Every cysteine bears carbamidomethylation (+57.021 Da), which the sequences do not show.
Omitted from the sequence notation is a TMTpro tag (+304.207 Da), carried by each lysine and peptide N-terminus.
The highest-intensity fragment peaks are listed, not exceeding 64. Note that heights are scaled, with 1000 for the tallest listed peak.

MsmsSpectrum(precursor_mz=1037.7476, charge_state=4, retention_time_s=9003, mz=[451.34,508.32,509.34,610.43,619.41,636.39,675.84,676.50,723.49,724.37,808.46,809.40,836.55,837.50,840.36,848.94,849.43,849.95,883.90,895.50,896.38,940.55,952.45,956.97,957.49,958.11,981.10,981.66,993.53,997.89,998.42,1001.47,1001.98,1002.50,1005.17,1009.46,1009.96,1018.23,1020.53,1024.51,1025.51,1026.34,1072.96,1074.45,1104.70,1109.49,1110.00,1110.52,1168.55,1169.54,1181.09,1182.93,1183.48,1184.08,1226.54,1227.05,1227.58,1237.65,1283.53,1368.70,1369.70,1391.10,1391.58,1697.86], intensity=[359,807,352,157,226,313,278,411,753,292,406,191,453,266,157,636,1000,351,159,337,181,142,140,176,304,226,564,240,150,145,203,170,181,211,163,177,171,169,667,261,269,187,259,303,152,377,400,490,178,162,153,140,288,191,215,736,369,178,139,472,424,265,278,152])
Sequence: FQDLSEGSSISQLSFAEDIS(ph)ADEDDQILSQGK
Confidence: 0.80
Also possible: something else, 0.20
Precursor neutral mass: 4146.961 Da
Ions assigned: 508.32 [y2+] | 723.49 [y4+] | 1227.05 [y19++] | 1368.70 [b10+] | 836.55 [y5+] | 1369.70 [b10+ isotope] | 808.46 [b4+] | 1110.00 [y17++] | 451.34 [y1+] | 509.34 [y2+ isotope] | 895.50 [b5+] | 636.39 [y3+] | 1074.45 [y16++] | 724.37 [y4+ isotope] | 1183.48 [y18++] | 837.50 [y5+ isotope] | 1391.10 [y22++] | 1024.51 [b6+] | 619.41 [y3-NH3+] | 809.40 [b4+ isotope] | 1001.98 [b16++] | 896.38 [b5+ isotope] | 1237.65 [b9-H2O+] | 1168.55 [b8+] | 1009.46 [y15++] | 1169.54 [b8+ isotope] | 1283.53 [y20++]

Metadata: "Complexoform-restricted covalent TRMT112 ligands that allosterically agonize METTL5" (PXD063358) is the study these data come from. The sample was sourced from Homo sapiens. Chemical proteomic (activity-based protein profiling) study of bicyclopyrrolidine acrylamide stereoprobes to find proteins they engage stereoselectively in human cancer cells, leading to a TRMT112 ligand that acts only in the METTL5 complex. These runs are fractions of one TMT multiplex from protein-directed ABPP in Ramos cells pretreated with non-alkyne competitors or DMSO and then with stereomatched alkyne probes. Sample conditions: strain: Ramos; material: cells; extract: streptavidin enrichment of probe-labelled proteins (protein-directed ABPP); method: TMT multiplex, MS3, Orbitrap; multiplexed conditions: DMSO or competitors FWG-1A, FWG-1B, FWG-2A, FWG-2B (50 µM, 3 h) followed by alkyne probes FWG-3A, FWG-3B, FWG-4A, FWG-4B (10 µM, 1 h); fraction: 06. Digestion was done with trypsin. The fragments were produced by CID. Fragment m/z values are accurate only to about 0.5.